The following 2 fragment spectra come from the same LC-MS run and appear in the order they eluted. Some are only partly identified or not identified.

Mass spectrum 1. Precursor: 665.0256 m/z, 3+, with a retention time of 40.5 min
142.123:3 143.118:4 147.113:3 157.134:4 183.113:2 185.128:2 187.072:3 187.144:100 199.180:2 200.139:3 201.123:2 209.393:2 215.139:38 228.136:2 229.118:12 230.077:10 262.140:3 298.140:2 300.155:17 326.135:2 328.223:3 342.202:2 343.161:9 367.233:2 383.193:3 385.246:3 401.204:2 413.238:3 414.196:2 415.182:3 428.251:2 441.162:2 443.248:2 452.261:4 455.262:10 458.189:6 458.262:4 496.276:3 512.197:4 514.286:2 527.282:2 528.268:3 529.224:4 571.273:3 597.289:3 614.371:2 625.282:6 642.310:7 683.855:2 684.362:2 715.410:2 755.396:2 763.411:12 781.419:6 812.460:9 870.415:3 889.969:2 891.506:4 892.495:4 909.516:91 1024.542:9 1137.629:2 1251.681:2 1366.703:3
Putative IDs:
1. TLLDAIDNIDPPTRPVDK - almost certain
Marked peaks: 187.144: a2+ | 909.516: y8+ | 215.139: b2+ | 300.155: internal LDA | 229.118: internal LD | 455.262: y8++ | 230.077: internal DN | 343.161: internal IDN | 812.460: y7+ | 1024.542: y9+ | 458.189: internal DNID | 891.506: y8-H2O+ | 157.134: internal AI-CO | 892.495: y8-NH3+ | 458.262: y4+ | 452.261: internal PPTR | 1366.703: y12+ | 415.182: internal DAID | 262.140: y2+ | 413.238: internal LLDA | 496.276: b5-H2O+ | 147.113: y1+ | 200.139: internal NI-CO | 328.223: b3+ | 187.072: internal DA | 414.196: internal AIDN | 201.123: internal LD-CO | 684.362: y12++ isotope | 185.128: internal AI | 1251.681: y11+ | 342.202: internal LLD | 228.136: internal NI | 443.248: b4+ | 889.969: y16++ | 514.286: b5+ | 683.855: y12++ | 715.410: y6+ | 1137.629: y10+

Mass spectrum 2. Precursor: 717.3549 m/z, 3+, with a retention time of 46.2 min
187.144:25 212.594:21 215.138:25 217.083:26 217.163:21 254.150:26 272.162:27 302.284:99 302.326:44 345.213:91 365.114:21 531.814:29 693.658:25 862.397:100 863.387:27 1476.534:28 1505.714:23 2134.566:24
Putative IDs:
1. LTGITGIVNGM[Oxidation]DVSEWDPTK isolated at M+1 - about even
Marked peaks: 862.397: y7+ | 345.213: y3+ | 272.162: b3+ | 254.150: b3-H2O+ | 217.083: internal SE | 187.144: a2+ | 215.138: b2+

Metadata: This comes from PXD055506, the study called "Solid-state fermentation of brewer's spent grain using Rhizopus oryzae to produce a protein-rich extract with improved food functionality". Organisms in this study: Hordeum vulgare and Rhizopus arrhizus. Proteins extracted in iST PreOmics Lyse buffer with focused ultrasonication, digested with the iST PreOmics kit; LC-MS/MS on a Q Exactive HF. Sample details: treatment: solid-state fermentation with Rhizopus oryzae; material: brewer's spent grain. Protease: trypsin. The spectra come from Q Exactive HF, and fragmentation was by HCD.